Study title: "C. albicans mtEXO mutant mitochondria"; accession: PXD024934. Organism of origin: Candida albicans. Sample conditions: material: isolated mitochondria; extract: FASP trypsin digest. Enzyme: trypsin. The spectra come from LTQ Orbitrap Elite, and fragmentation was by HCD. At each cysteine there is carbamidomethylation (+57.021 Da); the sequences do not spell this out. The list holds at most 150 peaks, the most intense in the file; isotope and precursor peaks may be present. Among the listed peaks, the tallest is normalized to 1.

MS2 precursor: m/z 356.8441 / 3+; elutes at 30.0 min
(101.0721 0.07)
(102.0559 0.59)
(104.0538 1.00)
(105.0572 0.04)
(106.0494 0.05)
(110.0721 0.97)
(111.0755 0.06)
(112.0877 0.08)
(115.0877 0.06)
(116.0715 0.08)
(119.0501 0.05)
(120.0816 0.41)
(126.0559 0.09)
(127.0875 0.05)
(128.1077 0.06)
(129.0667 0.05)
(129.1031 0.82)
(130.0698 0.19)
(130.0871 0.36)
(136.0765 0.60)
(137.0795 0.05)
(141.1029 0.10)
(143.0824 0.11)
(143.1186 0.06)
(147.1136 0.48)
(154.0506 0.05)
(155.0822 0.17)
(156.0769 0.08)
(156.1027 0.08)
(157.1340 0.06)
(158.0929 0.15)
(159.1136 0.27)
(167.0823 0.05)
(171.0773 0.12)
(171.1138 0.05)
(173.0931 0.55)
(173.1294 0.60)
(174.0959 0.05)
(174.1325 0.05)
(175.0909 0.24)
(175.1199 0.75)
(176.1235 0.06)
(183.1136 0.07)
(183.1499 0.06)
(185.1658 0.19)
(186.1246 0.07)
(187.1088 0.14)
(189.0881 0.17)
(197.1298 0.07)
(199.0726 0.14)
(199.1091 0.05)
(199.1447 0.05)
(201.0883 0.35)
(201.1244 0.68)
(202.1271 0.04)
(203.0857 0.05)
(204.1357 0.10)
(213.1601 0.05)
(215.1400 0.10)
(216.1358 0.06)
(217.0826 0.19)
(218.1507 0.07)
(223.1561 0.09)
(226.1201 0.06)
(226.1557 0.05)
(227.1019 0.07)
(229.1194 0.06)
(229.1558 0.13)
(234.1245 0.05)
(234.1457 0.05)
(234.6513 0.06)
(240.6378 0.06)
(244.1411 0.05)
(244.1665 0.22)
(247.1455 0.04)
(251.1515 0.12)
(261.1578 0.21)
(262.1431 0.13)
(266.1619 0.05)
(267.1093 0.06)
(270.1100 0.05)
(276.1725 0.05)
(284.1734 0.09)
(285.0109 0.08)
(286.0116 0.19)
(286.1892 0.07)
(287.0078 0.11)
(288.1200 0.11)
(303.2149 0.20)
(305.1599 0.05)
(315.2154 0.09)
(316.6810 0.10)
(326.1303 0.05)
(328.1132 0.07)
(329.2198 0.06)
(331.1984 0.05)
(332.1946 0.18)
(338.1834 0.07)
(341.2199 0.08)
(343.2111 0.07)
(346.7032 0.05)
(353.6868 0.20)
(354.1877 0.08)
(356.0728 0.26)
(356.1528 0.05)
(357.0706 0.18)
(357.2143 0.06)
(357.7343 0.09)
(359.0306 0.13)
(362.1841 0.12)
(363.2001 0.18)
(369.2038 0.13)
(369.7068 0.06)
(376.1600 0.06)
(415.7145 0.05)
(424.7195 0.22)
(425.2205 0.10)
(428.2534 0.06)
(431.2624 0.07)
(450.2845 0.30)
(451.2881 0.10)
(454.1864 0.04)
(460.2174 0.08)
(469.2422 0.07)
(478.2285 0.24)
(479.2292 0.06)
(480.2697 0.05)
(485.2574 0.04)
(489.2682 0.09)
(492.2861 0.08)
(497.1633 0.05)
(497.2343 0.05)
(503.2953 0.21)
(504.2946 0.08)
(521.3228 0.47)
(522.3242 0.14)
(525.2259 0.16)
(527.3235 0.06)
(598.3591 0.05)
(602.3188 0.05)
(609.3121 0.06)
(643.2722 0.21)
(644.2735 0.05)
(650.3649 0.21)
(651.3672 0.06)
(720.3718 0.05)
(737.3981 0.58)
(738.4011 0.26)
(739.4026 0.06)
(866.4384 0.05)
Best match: MAESEAFKR (confident, 99%)
Backbone bonds with an ion: 8 of 8 | From protein: Mitochondrial import inner membrane translocase subunit TIM44 (TIM44, Q5A7M2) | Residues: 72-80 | Organism: Candida albicans | Neutral mass: 1067.510 Da | Residues the ladder does not order: none
Assigned peaks:
175.1199 y1
303.2149 y2
450.2845 y3
521.3228 y4
650.3649 y5
737.3981 y6
369.2038 y6 2+
866.4384 y7
469.2422 y8 2+
203.0857 b2
158.0929 y1-NH3
286.1892 y2-NH3
316.6810 y5-H2O 2+
720.3718 y6-NH3
424.7195 y7-H2O 2+
175.0909 a2
270.1100 internal AES-H2O
288.1200 internal AES
102.0559 imm(E)
104.0538 imm(M)
112.0877 imm(R-NH3)
120.0816 imm(F)
105.0572 imm(M) M+1
176.1235 y1 M+1
369.7068 y6 2+ M+1
425.2205 y7-H2O 2+ M+1
451.2881 y3 M+1
522.3242 y4 M+1
651.3672 y5 M+1
738.4011 y6 M+1
739.4026 y6 M+2